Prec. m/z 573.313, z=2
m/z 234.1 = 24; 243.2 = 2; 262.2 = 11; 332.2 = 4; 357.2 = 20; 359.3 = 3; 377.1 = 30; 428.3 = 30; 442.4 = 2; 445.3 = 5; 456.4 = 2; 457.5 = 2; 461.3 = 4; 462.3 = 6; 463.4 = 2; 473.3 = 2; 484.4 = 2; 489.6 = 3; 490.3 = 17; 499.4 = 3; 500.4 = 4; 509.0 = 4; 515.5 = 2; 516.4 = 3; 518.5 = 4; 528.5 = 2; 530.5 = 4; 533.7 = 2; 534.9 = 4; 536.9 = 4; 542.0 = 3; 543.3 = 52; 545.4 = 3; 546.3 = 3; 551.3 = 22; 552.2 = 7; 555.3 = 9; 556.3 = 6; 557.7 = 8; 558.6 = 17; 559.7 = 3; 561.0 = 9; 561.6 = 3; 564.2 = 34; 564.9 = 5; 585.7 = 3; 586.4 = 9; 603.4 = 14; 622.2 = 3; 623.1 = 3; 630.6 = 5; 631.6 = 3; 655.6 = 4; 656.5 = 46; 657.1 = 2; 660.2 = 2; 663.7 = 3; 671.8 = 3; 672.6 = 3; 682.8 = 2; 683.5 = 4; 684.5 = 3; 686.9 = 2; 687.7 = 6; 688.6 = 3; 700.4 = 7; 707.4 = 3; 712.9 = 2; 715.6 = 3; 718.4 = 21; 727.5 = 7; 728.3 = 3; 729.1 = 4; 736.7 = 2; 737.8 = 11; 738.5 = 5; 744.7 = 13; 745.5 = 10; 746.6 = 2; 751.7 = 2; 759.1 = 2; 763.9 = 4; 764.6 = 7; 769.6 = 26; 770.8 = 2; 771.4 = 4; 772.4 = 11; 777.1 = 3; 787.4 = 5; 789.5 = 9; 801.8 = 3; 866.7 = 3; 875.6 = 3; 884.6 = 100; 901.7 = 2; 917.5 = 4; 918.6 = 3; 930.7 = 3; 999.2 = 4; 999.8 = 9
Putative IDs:
1. (cam)-GFDLLDAPIK	80%
Annotation:
| m/z | ion |
|---|---|
| 234.1 | a2 |
| 243.2 | y2-NH3 |
| 262.2 | b2 |
| 357.2 | y3 |
| 359.3 | b3-H2O |
| 377.1 | b3 |
| 428.3 | y4 |
| 462.3 | a4 |
| 490.3 | b4 |
| 543.3 | y5 |
| 564.2 | parent-H2O++ |
| 603.4 | b5 |
| 656.5 | y6 |
| 700.4 | b6-H2O |
| 718.4 | b6 |
| 769.6 | y7 |
| 770.8 | y7 iso1 |
| 771.4 | b7-H2O |
| 789.5 | b7 |
| 884.6 | y8 |

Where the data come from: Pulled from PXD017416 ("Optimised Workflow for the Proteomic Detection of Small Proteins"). This sample is of Bacillus subtilis subsp. subtilis str. 168 origin. The sample: strain: 168 trp+; material: cells; extract: Lys-C digest; method: LTQ Orbitrap Elite, CID. The peptide ions were fragmented by CID. Fragment tolerance: 0.5 m/z.